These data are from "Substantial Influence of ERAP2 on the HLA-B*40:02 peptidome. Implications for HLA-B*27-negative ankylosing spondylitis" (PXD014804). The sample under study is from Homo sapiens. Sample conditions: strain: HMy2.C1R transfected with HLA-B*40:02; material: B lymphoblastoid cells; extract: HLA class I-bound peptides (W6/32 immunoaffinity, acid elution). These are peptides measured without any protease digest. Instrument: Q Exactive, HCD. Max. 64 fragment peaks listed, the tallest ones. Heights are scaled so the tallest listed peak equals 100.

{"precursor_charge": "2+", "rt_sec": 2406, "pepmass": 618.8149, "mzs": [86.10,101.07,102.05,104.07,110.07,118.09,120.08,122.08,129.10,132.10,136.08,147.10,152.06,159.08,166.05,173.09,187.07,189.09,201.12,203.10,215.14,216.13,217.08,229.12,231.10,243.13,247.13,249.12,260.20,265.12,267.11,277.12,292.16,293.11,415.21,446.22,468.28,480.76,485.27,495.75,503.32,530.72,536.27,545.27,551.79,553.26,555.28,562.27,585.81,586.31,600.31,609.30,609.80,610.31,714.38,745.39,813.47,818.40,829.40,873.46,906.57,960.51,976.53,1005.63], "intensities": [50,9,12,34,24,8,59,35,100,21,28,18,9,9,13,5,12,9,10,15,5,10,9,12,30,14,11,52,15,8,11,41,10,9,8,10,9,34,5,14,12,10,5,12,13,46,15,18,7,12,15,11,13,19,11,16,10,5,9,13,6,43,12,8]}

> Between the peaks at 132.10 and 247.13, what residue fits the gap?
The difference is 115.03, which corresponds to aspartate (D), residue mass 115.03.

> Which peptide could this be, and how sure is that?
{"FESKDRQVDL": 0.99}

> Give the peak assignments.
* 120.08 = immonium F
* 249.12 = a2
* 86.10 = immonium L/I
* 553.26 = b9++
* 960.51 = y8
* 277.12 = b2
* 480.76 = y8++
* 132.10 = y1
* 745.39 = y6
* 495.75 = b8++
* 609.80 = precursor-H2O++
* 229.12 = y2-H2O
* 102.05 = immonium E
* 247.13 = y2
* 446.22 = b7++
* 101.07 = immonium Q
* 536.27 = y9-H2O++

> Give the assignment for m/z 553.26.
m/z 553.26 = b9++; the first 9 residues (FESKDRQVD), charge 2+.

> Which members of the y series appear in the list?
y1, y2, y6 and y8.